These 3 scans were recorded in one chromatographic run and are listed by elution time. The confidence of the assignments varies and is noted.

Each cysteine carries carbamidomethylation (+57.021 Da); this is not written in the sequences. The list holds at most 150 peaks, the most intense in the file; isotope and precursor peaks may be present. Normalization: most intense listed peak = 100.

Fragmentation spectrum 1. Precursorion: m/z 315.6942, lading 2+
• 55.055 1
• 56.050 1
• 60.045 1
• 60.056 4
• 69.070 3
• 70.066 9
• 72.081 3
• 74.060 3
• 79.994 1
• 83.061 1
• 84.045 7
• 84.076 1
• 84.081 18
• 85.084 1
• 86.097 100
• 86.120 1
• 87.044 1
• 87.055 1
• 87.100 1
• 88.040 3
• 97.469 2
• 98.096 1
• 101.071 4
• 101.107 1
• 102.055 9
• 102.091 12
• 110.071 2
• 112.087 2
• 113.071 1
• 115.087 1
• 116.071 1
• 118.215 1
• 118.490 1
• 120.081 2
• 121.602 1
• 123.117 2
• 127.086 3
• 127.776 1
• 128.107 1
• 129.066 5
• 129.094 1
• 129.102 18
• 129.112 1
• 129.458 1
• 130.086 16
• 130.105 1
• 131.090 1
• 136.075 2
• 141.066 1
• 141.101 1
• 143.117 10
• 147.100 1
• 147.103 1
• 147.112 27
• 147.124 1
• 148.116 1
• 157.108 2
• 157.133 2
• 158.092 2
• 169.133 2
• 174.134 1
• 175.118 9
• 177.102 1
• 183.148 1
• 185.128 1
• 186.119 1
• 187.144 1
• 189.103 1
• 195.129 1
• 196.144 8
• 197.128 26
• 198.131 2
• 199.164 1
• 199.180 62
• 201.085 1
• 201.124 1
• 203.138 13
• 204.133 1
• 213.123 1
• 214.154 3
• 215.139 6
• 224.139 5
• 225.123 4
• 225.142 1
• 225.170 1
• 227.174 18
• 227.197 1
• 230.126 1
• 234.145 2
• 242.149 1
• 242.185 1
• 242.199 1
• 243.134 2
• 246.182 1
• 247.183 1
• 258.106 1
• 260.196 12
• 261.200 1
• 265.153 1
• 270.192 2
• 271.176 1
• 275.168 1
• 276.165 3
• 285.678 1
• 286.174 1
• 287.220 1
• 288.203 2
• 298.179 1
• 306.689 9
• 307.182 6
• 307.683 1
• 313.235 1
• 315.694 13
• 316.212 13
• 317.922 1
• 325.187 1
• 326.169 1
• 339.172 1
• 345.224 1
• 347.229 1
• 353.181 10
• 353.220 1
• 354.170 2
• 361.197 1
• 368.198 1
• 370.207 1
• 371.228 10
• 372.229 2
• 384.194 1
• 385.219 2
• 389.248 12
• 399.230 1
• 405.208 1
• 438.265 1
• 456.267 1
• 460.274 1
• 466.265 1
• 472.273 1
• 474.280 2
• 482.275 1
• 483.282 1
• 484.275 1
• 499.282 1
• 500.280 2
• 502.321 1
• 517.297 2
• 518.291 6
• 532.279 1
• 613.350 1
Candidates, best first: no peptide assigned
Neutral mass: 629.374 Da

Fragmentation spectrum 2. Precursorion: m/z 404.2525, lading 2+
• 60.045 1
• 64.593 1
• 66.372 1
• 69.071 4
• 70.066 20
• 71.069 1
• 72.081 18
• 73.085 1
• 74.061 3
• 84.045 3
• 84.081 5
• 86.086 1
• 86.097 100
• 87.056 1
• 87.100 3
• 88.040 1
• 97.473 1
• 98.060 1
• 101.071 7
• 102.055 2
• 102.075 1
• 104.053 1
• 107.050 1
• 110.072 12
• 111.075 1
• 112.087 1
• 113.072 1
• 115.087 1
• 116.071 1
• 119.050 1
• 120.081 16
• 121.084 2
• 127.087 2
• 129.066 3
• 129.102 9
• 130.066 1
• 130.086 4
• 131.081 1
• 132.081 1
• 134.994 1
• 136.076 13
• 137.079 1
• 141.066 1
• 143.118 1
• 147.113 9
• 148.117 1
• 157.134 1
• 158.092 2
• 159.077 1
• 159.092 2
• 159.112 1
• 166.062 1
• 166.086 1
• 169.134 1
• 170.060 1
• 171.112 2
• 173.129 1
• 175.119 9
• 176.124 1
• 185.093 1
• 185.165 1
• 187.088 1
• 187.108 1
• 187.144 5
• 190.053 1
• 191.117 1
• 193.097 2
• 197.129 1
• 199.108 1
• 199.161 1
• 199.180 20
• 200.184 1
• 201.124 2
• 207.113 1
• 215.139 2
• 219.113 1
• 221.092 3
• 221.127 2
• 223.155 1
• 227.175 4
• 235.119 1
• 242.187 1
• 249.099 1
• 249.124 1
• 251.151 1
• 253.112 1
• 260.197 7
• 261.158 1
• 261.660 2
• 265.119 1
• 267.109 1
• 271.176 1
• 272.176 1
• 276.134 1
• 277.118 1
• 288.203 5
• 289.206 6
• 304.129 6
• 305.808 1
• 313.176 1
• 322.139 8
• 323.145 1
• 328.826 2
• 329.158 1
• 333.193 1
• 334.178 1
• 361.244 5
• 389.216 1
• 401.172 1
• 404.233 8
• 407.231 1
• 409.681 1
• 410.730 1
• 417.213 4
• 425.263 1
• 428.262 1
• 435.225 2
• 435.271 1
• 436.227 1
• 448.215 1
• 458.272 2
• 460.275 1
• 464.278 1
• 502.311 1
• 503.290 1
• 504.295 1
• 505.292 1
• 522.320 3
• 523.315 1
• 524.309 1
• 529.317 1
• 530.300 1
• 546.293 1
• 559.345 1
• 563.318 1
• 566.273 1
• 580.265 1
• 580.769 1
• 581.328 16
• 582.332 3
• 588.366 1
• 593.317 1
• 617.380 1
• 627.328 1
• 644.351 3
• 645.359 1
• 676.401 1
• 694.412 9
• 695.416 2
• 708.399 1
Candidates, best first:
1. ILGYTLK 0.95
Mods: none; Neutral mass: 806.490 Da
Annotated peaks:
* 74.06 = imm. T
* 84.08 = imm. K-NH3
* 86.10 = imm. L/I
* 87.10 = imm. L/I M+1
* 129.10 = y1-H2O
* 130.09 = y1-NH3
* 136.08 = imm. Y
* 137.08 = imm. Y M+1
* 143.12 = internal-LG-CO
* 147.11 = y1
* 148.12 = y1 M+1
* 171.11 = internal-LG
* 187.14 = internal-TL-CO
* 193.10 = internal-GY-CO
* 197.13 = internal-TL-H2O
* 199.18 = a2
* 200.18 = a2 M+1
* 215.14 = internal-TL
* 221.09 = internal-GY
* 227.18 = b2
* 242.19 = y2-H2O
* 260.20 = y2
* 265.12 = internal-YT
* 304.13 = internal-GYT-H2O
* 322.14 = internal-GYT
* 323.15 = internal-GYT M+1
* 334.18 = internal-LGY
* 361.24 = y3
* 435.23 = internal-LGYT
* 436.23 = internal-LGYT M+1
* 524.31 = y4
* 530.30 = b5-H2O
* 563.32 = y5-H2O
* 581.33 = y5
* 582.33 = y5 M+1
* 676.40 = y6-H2O
* 694.41 = y6
* 695.42 = y6 M+1

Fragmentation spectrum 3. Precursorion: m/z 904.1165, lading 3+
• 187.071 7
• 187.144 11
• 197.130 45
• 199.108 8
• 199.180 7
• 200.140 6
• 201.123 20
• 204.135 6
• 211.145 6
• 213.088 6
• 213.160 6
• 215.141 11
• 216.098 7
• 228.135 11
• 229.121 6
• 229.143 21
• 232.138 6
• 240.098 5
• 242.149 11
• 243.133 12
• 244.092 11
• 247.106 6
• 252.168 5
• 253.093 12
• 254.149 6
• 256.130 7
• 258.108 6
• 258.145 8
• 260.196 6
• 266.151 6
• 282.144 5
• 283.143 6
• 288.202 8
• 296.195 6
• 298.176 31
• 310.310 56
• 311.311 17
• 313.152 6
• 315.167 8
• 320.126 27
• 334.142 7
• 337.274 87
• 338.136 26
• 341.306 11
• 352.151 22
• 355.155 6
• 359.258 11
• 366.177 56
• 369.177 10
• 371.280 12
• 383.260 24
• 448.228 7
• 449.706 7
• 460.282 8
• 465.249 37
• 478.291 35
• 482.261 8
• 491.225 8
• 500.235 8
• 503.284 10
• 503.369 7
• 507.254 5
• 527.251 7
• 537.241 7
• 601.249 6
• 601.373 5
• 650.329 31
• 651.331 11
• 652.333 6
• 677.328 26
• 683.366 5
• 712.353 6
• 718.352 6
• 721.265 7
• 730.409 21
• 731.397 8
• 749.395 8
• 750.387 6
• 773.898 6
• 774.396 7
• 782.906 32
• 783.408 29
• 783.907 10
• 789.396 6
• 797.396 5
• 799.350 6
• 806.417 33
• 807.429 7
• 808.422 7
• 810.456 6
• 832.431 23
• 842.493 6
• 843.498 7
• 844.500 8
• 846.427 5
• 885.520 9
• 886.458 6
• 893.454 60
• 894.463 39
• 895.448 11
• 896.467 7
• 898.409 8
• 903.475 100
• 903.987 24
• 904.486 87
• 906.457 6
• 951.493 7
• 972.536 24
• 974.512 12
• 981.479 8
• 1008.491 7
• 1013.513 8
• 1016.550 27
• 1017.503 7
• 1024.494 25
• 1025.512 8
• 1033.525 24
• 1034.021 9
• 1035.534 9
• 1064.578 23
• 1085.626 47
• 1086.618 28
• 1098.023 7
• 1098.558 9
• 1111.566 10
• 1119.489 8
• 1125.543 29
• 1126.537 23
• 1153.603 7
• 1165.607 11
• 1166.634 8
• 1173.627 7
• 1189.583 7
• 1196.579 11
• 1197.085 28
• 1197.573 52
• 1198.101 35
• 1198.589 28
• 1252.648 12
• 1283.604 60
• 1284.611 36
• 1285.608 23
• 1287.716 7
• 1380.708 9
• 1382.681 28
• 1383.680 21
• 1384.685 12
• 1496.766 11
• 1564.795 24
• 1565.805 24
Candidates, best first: no peptide assigned
Neutral mass: 2709.328 Da

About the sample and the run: In terms of species, the sample is from Mus musculus. Conditions of this sample: genotype: wild type. Digested with trypsin. The mass spectrometer used was Q Exactive Plus, with HCD as the fragmentation method.